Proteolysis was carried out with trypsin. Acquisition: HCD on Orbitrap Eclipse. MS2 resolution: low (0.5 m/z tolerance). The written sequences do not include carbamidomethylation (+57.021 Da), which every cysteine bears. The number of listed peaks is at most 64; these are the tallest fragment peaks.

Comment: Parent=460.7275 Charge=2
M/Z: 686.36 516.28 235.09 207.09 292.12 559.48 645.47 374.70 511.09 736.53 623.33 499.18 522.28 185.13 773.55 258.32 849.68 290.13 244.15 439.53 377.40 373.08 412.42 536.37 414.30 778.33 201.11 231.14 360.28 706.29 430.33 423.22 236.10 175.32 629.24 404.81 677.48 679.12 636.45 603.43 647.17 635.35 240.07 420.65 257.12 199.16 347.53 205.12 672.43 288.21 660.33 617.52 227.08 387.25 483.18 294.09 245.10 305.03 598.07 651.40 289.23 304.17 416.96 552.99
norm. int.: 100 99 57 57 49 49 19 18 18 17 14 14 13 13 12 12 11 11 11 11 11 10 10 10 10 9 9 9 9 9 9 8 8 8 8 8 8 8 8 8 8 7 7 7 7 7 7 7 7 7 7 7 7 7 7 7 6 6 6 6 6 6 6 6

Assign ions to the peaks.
{"y2+": 290.13, "y4+": 516.28, "y5+": 629.24, "y6+": 686.36, "b2+": 235.09, "b3+": 292.12, "y4-NH3+": 499.18, "b4-H2O+": 387.25, "a2+": 207.09}

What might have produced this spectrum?
AYGLPEDR [high]